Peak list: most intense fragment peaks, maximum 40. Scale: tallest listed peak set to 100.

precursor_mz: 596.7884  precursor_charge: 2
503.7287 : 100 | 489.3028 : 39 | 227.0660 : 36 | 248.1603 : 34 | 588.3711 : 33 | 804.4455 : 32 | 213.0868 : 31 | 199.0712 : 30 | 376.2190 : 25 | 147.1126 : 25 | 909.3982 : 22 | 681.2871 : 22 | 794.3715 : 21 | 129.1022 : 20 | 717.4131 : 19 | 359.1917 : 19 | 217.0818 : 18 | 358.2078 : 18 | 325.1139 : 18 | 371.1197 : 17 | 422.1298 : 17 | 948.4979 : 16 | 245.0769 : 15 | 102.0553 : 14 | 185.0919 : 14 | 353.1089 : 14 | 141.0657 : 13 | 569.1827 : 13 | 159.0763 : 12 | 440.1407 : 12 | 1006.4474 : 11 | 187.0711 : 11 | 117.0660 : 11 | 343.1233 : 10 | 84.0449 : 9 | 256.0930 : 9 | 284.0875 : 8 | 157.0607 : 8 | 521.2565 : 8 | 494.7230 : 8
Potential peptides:
- EDGSSEVIQTK, probability 99%
Mods: none
Calculated mass: 1191.5619 Da
Intensity explained: 49%
Bond coverage: 8 of 10
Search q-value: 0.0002
Identified fragments: 84.0449 = imm(E-H2O) | 102.0553 = a1 | 129.1022 = y1-H2O | 147.1126 = y1 | 217.0818 = a2 | 227.0660 = b2-H2O | 245.0769 = b2 | 248.1603 = y2 | 284.0875 = b3-H2O | 358.2078 = y3-H2O | 359.1917 = y3-NH3 | 371.1197 = b4-H2O | 376.2190 = y3 | 489.3028 = y4 | 588.3711 = y5 | 717.4131 = y6 | 804.4455 = y7 | 948.4979 = y9

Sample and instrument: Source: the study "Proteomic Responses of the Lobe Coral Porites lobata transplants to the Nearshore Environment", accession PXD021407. Origin (species): Porites lobata. Recorded for this sample: material: coral fragment; extract: host S9 post-mitochondrial protein fraction, tryptic digest. The sample was digested using trypsin. Instrument used: Q Exactive. Fragmentation used: HCD.